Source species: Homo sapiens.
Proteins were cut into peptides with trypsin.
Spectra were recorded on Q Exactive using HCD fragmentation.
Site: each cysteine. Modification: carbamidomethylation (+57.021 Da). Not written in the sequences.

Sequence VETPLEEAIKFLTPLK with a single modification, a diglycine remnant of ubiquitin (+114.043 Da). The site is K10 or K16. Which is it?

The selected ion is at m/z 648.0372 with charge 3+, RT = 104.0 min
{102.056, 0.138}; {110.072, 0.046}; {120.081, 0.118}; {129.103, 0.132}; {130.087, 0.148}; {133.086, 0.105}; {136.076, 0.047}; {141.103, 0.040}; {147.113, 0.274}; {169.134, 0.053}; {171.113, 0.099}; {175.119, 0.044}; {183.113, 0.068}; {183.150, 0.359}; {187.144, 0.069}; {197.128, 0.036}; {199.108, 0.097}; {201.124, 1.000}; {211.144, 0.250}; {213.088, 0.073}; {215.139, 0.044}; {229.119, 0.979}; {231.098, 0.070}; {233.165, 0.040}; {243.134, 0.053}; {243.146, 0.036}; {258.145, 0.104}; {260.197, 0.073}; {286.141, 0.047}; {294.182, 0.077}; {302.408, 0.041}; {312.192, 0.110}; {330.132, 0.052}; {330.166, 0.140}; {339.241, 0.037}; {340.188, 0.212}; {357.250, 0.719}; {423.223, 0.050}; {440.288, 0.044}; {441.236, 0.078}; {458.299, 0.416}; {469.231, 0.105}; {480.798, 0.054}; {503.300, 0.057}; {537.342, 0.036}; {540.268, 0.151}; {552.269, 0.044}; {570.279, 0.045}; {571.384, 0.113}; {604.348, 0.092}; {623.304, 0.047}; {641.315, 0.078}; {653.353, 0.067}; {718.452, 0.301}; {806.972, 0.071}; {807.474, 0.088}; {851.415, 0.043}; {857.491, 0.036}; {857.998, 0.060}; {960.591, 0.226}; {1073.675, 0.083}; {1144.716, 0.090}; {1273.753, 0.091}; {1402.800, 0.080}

When tested against y3 at 357.250, y4 at 458.299 and y6 at 718.452, the placement at K10 holds and the placement at K16 does not. Result: site K10, VETPLEEAIK(gg)FLTPLK.

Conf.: 99%
Assigned peaks: 102.056 immonium E, 120.081 immonium F, 129.103 y1-H2O, 130.087 y1-NH3, 147.113 y1, 171.113 int(TP-CO), 183.150 int(PL-CO), 187.144 int(LT-CO), 197.128 int(LT-H2O), 199.108 int(TP), 201.124 a2, 211.144 int(PL), 213.088 int(ET-H2O), 215.139 int(LT), 229.119 b2, 231.098 int(ET), 243.134 int(LE), 260.197 y2, 294.182 int(TPL-H2O), 312.192 int(TPL), 330.132 int(EEA), 330.166 b3, 339.241 y3-H2O, 340.188 int(PLE), 357.250 y3, 440.288 y4-H2O, 441.236 int(ETPL), 458.299 y4, 469.231 int(PLEE), 480.798 y7 2+, 503.300 int(IK(gg)F), 537.342 y8 2+, 540.268 int(PLEEA), 571.384 y5, 604.348 int(K(gg)FLT), 653.353 int(PLEEAI), 718.452 y6, 806.972 y13 2+, 807.474 y13 2+ M+1, 851.415 b8-H2O, 857.491 y14 2+, 857.998 y14 2+ M+1, 960.591 y7, 1073.675 y8, 1144.716 y9, 1273.753 y10, 1402.800 y11